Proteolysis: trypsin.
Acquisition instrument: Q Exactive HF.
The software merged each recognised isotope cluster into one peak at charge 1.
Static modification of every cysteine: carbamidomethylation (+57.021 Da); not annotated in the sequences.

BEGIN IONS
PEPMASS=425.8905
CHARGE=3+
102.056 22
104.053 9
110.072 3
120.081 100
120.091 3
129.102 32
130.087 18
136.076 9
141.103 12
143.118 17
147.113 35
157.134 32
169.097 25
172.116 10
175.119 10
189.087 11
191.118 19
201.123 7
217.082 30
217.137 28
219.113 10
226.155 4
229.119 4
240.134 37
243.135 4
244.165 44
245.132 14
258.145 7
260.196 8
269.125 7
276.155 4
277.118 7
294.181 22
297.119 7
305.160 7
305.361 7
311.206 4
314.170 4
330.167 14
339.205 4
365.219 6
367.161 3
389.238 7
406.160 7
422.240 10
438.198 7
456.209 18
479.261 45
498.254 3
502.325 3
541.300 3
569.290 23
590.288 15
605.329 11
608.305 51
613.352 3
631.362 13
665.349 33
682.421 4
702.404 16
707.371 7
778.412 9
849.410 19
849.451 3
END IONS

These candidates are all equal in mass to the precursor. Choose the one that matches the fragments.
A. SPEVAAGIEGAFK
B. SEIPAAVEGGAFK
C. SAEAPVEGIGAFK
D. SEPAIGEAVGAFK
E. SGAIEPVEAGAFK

The peptide is SEIPAAVEGGAFK (B). The matched b and y ions number 4 for A, 14 for B, 5 for C, 7 for D and 4 for E.

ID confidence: 99%
Peak annotations:
* 147.113 = y1 +K
* 294.181 = y2 +F
* 365.219 = y3 +A
* 422.240 = y4 +G
* 479.261 = y5 +G
* 240.134 = y5(2+)
* 608.305 = y6 +E
* 707.371 = y7 +V
* 778.412 = y8 +A
* 849.451 = y9 +A
* 217.082 = b2 +SE
* 330.167 = b3 +I
* 498.254 = b5 +PA
* 569.290 = b6 +A
* 129.102 = y1-18
* 130.087 = y1-17
* 590.288 = y6-18
* 189.087 = a2
* 541.300 = a6
* 141.103 = internal PA-28
* 169.097 = internal PA
* 191.118 = internal AF-28
* 201.123 = internal VE-28
* 219.113 = internal AF
* 229.119 = internal VE
* 243.135 = internal EI
* 339.205 = internal PAAV
* 102.056 = imm. E
* 120.081 = imm. F